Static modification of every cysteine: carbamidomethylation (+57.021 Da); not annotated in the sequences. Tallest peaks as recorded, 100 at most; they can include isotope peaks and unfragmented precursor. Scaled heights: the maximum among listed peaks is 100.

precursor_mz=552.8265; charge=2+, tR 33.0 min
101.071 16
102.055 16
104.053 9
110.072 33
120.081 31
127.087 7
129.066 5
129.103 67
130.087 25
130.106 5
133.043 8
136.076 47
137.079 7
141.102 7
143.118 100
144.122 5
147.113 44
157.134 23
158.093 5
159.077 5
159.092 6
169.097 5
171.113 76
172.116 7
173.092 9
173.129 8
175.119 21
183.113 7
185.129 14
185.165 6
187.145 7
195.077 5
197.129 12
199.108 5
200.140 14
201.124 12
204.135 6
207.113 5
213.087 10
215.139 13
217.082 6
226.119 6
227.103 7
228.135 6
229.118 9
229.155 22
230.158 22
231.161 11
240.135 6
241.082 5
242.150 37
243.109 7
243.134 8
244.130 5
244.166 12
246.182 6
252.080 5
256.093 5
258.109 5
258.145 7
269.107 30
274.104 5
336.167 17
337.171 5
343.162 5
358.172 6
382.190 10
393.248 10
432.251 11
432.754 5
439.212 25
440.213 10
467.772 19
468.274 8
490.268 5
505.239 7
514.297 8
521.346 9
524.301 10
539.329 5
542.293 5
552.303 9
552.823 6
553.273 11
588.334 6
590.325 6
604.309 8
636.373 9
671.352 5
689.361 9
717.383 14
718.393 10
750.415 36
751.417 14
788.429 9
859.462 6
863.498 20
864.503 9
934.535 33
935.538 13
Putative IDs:
1) GLALNDKFVK, probability 99%
Mods: none; Monoisotopic mass: 1103.6339 Da; Precursor error: +4.1 ppm; Explained intensity: 48%; Bonds covered: 8 of 9; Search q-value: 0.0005; Protein match: Glyceraldehyde-3-phosphate dehydrogenase (LOC116300146, A0A6P8I9T7); Location: 300-309; Precursor neutral mass: 1103.638 Da; Specificity: one end was not made by the enzyme
Peaks accounted for:
| m/z | ion |
|---|---|
| 143.118 | a2 |
| 171.113 | b2 |
| 129.103 | y1-H2O |
| 147.113 | y1 |
| 242.150 | b3 |
| 750.415 | y6 |
| 934.535 | y8 |
| 120.081 | immonium F |
| 130.087 | y1-NH3 |
| 229.155 | y2-NH3 |
| 863.498 | y7 |
| 467.772 | y8 2+ |
| 751.417 | y6 M+1 |
| 935.538 | y8 M+1 |
| 432.251 | y7 2+ |
| 393.248 | y3 |
| 521.346 | y4 |
| 636.373 | y5 |
| 864.503 | y7 M+1 |
| 468.274 | y8 2+ M+1 |
| 172.116 | b2 M+1 |
| 505.239 | int NDKF |
| 552.823 | prec 2+ |
| 358.172 | int NDK |
| 246.182 | y2 |
| 859.462 | b8 |
| 490.268 | int DKFV |
| 130.106 | y1-H2O M+1 |
| 144.122 | a2 M+1 |
| 432.754 | y7 2+ M+1 |
| 343.162 | int LND |

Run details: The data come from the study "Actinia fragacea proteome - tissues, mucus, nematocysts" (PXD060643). Source organism: Actinia fragacea. Recorded for this sample: extract: SDT buffer protein extract, trypsin digest. Proteins were subjected to digestion with trypsin. Fragmentation by HCD; spectra measured on Q Exactive HF.